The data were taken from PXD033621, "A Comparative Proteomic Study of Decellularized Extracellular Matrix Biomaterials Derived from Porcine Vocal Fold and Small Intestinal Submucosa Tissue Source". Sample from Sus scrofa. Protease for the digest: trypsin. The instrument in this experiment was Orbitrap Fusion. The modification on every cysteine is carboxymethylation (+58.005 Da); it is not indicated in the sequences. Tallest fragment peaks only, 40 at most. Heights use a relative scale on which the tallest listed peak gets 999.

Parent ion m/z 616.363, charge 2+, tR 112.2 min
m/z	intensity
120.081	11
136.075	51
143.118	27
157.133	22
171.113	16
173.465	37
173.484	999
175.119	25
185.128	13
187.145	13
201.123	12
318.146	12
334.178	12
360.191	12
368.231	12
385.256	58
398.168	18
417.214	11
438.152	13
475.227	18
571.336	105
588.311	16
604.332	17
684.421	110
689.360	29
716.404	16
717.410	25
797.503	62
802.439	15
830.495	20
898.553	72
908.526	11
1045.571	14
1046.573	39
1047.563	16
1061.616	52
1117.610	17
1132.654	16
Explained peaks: y1 = 175.119 | y3 = 385.256 | y4 = 571.336 | y5 = 684.421 | y6 = 797.503 | y7 = 898.553 | y8 = 1061.616 | y9 = 1132.654 | b2 = 171.113 | b3 = 334.178 | y3-NH3 = 368.231 | b4-H2O = 417.214 | a2 = 143.118 | Imm-Y = 136.075
Best candidate: VAYTLLWPLR
ID confidence: 0.99
Lower-ranked matches: none
Chemical formula: C61H94N14O13 | Calculated monoisotopic mass: 1230.7125 Da | Intensity explained: 31% | Bond coverage: 8 of 9 | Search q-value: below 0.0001 | Neutral mass: 1230.711 Da | Residues the ladder does not order: P8-L9